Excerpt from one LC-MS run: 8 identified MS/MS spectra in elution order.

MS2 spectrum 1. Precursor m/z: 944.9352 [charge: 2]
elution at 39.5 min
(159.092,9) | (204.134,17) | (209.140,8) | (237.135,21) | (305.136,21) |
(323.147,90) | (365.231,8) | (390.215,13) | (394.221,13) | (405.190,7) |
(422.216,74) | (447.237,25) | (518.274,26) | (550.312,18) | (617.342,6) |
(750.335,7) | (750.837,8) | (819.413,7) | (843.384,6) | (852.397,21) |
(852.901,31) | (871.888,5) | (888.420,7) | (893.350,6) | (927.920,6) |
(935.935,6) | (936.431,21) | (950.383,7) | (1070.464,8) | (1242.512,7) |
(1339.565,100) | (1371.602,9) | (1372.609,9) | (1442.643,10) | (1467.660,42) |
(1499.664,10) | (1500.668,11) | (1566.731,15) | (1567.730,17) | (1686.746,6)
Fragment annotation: y2 at 204.134 | y3 at 390.215 | y4 at 447.237 | y5 at 518.274 | y6 at 617.342 | y9 at 1070.464 | y11 at 1242.512 | y12 at 1339.565 | y13 at 1467.660 | y14 at 1566.731 | y15 2+ at 852.397 | b3 at 323.147 | b4 at 422.216 | b5 at 550.312 | b8 at 819.413 | b12 at 1371.602 | b13 at 1442.643 | b14 at 1499.664 | b14 2+ at 750.335 | b16 2+ at 871.888 | b3-H2O at 305.136 | b4-NH3 at 405.190 | a4 at 394.221 | prec-H2O 2+ at 935.935 | prec-NH3 2+ at 936.431 | internal-HV-CO at 209.140 | internal-HV at 237.135 | internal-HVK at 365.231 | imm(W) at 159.092 | b14 2+ 13C at 750.837 | y15 2+ 13C at 852.901 | b12 13C at 1372.609 | b14 13C at 1500.668 | y14 13C at 1567.730
Candidate peptides:
- NAHVKPGDEC[+58.0055]YVAGWGK (prob. 0.90)

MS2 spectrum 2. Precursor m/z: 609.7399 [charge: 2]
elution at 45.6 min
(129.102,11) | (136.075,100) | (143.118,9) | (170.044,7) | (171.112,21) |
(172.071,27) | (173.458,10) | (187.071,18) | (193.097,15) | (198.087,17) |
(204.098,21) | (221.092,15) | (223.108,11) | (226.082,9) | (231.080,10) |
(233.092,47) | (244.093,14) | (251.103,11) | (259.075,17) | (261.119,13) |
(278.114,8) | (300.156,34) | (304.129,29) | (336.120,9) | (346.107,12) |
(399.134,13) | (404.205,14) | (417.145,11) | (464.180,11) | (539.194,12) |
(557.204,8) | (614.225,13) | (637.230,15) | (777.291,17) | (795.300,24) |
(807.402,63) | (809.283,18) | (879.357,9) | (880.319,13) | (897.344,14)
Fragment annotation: y2 at 204.098 | y3 at 261.119 | y9 at 897.344 | b2 at 251.103 | b8 at 795.300 | y2-NH3 at 187.071 | y3-NH3 at 244.093 | y5-NH3 at 464.180 | y9-NH3 at 880.319 | b2-H2O at 233.092 | b3-H2O at 304.129 | b8-H2O at 777.291 | a2 at 223.108 | internal-GN at 172.071 | internal-GY-CO at 193.097 | internal-GY at 221.092 | internal-PC[+58.0055]-CO at 231.080 | internal-PC[+58.0055] at 259.075 | internal-GYG at 278.114 | internal-PC[+58.0055]S at 346.107 | internal-SAPC[+58.0055] at 417.145 | internal-PC[+58.0055]SAGY at 637.230 | imm(Y) at 136.075
Candidate peptides:
- YSAPC[+58.0055]SAGYGNA (prob. 0.90)

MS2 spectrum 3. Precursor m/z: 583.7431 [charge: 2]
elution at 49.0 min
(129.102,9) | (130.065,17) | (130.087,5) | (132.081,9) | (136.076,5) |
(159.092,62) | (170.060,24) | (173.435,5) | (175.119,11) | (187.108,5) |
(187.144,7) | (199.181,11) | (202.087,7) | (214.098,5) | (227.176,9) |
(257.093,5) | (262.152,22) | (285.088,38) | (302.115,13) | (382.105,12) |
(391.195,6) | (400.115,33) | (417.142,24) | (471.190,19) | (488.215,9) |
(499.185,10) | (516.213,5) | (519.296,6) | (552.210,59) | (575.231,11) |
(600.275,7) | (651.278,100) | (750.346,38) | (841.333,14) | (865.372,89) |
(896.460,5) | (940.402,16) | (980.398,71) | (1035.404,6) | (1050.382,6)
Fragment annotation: y1 at 175.119 | y2 at 262.152 | y3 at 391.195 | y4 at 552.210 | y5 at 651.278 | y6 at 750.346 | y7 at 865.372 | y8 at 980.398 | b2 at 302.115 | b3 at 417.142 | b4 at 516.213 | a4 at 488.215 | prec-NH3 2+ at 575.231 | imm(W) at 159.092
Candidate peptides:
- WDDVVC[+58.0055]ESR (prob. 0.90)

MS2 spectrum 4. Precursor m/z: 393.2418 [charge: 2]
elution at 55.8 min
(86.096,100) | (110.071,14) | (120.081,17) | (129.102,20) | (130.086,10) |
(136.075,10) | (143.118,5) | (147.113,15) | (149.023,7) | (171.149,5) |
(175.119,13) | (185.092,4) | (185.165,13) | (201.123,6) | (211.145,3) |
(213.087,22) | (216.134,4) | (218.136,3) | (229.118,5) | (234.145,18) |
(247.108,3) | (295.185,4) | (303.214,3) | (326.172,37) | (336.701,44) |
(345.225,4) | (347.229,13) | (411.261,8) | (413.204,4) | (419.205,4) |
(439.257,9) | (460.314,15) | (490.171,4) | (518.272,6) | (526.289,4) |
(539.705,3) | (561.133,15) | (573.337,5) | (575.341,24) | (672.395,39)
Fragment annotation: y1 at 147.113 | y2 at 234.145 | y3 at 347.229 | y4 at 460.314 | y5 at 575.341 | y6 at 672.395 | y6 2+ at 336.701 | b2 at 211.145 | b3 at 326.172 | b4 at 439.257 | y1-H2O at 129.102 | y1-NH3 at 130.086 | y2-H2O at 216.134 | a4 at 411.261 | internal-PD-CO at 185.092 | internal-LS at 201.123 | internal-PD at 213.087 | internal-DL at 229.118 | internal-PDLLS at 526.289 | imm(L/I) at 86.096
Candidate peptides:
- IPDLLSK (prob. 0.99)
Modified residues: none; Formula: C36H64N8O11; Matched intensity: 74%; Cleavages seen: 6 of 6

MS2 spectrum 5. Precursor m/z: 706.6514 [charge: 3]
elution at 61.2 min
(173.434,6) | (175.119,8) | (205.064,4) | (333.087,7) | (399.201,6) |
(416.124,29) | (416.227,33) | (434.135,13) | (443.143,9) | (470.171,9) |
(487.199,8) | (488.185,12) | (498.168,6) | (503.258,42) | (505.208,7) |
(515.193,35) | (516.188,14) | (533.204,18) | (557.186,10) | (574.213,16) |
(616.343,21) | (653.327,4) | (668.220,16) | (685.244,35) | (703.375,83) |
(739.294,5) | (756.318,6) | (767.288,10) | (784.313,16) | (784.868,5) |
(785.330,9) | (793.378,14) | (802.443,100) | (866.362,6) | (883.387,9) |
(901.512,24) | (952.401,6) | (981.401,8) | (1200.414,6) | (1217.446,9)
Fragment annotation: y1 at 175.119 | y4 at 416.227 | y5 at 503.258 | y6 at 616.343 | y7 at 703.375 | y8 at 802.443 | y9 at 901.512 | y15 2+ at 793.378 | b3 at 333.087 | b4 at 434.135 | b5 at 533.204 | b11 at 1217.446 | y4-NH3 at 399.201 | y15-NH3 2+ at 784.868 | b4-H2O at 416.124 | b5-H2O at 515.193 | b11-NH3 at 1200.414 | a5 at 505.208 | internal-PDDD at 443.143 | internal-PDDDN at 557.186 | internal-PDDDNQ at 685.244 | b5-H2O 13C at 516.188
Candidate peptides:
- C[+58.0055]GNTVPDDDNQVVSLSPGSR (prob. 0.90)

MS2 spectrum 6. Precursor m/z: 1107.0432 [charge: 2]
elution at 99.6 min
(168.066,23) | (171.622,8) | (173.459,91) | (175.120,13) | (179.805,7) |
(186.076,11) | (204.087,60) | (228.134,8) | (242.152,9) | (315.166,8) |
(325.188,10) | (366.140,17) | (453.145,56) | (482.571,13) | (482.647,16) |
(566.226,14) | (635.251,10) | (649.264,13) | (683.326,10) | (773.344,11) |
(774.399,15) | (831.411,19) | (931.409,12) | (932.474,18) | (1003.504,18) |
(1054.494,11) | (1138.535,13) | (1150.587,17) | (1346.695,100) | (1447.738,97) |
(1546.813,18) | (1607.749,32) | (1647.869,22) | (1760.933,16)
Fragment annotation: y8 at 774.399 | y9 at 831.411 | y10 at 932.474 | y11 at 1003.504 | y12 at 1150.587 | y14 at 1346.695 | y15 at 1447.738 | y16 at 1546.813 | y17 at 1647.869 | y18 at 1760.933 | b3 at 453.145 | b4 at 566.226 | b5-H2O at 649.264 | internal-QI at 242.152
Candidate peptides:
- C[+58.0055]YQITVTPVFATGPGGSESLK (prob. 0.90)

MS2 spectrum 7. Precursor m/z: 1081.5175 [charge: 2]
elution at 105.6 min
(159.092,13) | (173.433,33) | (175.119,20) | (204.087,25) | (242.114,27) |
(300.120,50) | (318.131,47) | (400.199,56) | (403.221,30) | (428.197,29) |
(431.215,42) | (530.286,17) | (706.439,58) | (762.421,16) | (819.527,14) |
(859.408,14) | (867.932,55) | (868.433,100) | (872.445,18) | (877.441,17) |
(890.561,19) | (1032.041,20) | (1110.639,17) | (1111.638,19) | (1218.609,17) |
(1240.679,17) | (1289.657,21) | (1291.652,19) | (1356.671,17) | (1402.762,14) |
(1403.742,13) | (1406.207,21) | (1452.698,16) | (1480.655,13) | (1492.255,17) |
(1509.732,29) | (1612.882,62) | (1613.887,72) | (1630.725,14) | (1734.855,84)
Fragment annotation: y1 at 175.119 | y6 at 762.421 | y7 at 877.441 | y10 at 1218.609 | y11 at 1289.657 | y12 at 1452.698 | y13 at 1509.732 | y15 at 1734.855 | y15 2+ at 867.932 | b3 at 242.114 | b4 at 428.197 | a4 at 400.199 | imm(W) at 159.092 | y15 2+ 13C at 868.433
Candidate peptides:
- SPGWPQGYANNLDC[+58.0055]SIILR (prob. 0.90)

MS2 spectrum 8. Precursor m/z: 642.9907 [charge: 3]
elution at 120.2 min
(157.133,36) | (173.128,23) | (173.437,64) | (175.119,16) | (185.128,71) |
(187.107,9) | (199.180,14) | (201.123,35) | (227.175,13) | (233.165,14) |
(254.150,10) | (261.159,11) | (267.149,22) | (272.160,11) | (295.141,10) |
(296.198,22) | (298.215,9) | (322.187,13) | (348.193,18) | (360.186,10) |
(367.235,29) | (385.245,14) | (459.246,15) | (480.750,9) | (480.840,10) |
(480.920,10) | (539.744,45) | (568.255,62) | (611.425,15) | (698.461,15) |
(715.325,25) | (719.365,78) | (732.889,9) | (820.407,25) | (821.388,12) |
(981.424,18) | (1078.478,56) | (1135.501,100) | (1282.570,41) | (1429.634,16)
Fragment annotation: y1 at 175.119 | y2 at 322.187 | y3 at 459.246 | y5 at 719.365 | y5 2+ at 360.186 | y6 at 820.407 | y7 at 981.424 | y8 at 1078.478 | y8 2+ at 539.744 | y9 at 1135.501 | y9 2+ at 568.255 | y10 at 1282.570 | y11 at 1429.634 | y11 2+ at 715.325 | b2 at 185.128 | b3 at 298.215 | b4 at 385.245 | b4-H2O at 367.235 | a2 at 157.133 | internal-LS-CO at 173.128 | internal-LS at 201.123 | internal-IF-CO at 233.165 | internal-ALS-H2O at 254.150 | internal-IF at 261.159 | internal-FF-CO at 267.149 | internal-ALS at 272.160 | internal-FF at 295.141 | internal-SIF at 348.193
Candidate peptides:
- LALSIFFGPC[+58.0055]TPYHFR (prob. 0.90)

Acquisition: Taxonomy: Mus musculus. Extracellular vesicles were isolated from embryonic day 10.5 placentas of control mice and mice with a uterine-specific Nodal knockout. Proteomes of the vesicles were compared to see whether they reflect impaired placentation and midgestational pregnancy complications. Experimental condition: material: placental extracellular vesicles; time: embryonic day 10.5; extract: size exclusion chromatography EVs, gel band. Proteolysis: trypsin. Spectrometer: Orbitrap Fusion.